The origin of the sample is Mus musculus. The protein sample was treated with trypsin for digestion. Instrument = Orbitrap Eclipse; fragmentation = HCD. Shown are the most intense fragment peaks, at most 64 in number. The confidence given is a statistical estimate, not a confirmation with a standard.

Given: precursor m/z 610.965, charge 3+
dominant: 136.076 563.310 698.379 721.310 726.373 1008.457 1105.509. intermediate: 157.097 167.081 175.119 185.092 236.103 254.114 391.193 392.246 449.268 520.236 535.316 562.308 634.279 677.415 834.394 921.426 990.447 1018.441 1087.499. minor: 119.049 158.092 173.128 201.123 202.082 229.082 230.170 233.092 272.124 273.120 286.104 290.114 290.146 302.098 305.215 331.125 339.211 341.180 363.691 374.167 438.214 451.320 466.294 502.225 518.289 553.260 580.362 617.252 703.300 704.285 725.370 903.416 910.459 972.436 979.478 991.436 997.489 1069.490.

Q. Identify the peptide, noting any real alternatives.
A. (tmtpro)-SGNYPSSLSNETDR (99%)

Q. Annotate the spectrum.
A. 563.310 -> b3; 136.076 -> imm. Y; 726.373 -> b4; 721.310 -> y6; 1008.457 -> y9; 698.379 -> a4; 1105.509 -> y10; 921.426 -> y8; 175.119 -> y1; 535.316 -> a3; 834.394 -> y7; 449.268 -> b2; 634.279 -> y5; 392.246 -> b1; 1087.499 -> y10-H2O; 254.114 -> int PSS-H2O; 391.193 -> y3; 157.097 -> int PS-CO; 185.092 -> int PS; 520.236 -> y4; 167.081 -> int PS-H2O; 990.447 -> y9-H2O; 979.478 -> b7-H2O; 173.128 -> int SL-CO; 305.215 -> intact tag; 617.252 -> y5-NH3; 272.124 -> int PSS; 374.167 -> y3-NH3; 704.285 -> y6-NH3; 903.416 -> y8-H2O; 553.260 -> y10²⁺; 991.436 -> y9-NH3; 290.146 -> y2; 158.092 -> y1-NH3; 703.300 -> y6-H2O; 202.082 -> int SN; 331.125 -> int SNE; 273.120 -> y2-NH3; 502.225 -> y4-H2O; 910.459 -> b6; 997.489 -> b7; 201.123 -> int SL

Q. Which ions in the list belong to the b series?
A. b1, b2, b3, b4, b6 and b7.

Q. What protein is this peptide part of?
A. LanC-like protein 2 (Lancl2, Q9JJK2), residues 303 to 316.

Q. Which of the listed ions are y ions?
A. y1, y2, y3, y4, y5, y6, y7, y8, y9 and y10.